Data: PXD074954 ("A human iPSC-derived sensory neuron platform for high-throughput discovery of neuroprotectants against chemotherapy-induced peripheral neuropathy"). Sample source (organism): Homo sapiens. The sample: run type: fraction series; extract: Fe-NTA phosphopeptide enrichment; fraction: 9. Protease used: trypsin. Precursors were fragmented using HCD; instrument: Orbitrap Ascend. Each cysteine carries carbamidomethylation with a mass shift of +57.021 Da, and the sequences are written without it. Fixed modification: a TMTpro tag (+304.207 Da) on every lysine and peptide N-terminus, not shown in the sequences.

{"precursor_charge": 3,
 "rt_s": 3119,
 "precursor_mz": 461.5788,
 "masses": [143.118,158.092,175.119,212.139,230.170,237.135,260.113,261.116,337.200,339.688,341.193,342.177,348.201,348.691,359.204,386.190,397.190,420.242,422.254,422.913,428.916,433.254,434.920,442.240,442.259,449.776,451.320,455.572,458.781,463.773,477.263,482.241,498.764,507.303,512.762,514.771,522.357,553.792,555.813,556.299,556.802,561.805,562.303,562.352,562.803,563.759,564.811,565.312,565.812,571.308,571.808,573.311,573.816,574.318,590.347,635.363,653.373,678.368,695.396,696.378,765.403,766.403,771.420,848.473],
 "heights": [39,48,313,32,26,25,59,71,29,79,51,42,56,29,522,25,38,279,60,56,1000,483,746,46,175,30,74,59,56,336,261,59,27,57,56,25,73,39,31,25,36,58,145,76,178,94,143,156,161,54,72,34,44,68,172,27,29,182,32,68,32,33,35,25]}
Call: DGLPRT[Phospho]PSR
Probability: 0.60
Peak identities: y1-NH3 = 158.092, y1 = 175.119, y3-H2O = 341.193, y3-NH3 = 342.177, y6-H3PO4++ = 348.201, y3 = 359.204, y6++ = 397.190, b1 = 420.242, b5++ = 422.254, p-H3PO4+++ = 428.916, y8-H3PO4++ = 433.254, y4-H3PO4 = 442.240, p-H2O+++ = 455.572, b6-H3PO4++ = 463.773, b2 = 477.263, y8++ = 482.241, b6++ = 512.762, b8-H3PO4++ = 555.813, a3 = 562.352, b3 = 590.347, y6-H3PO4 = 695.396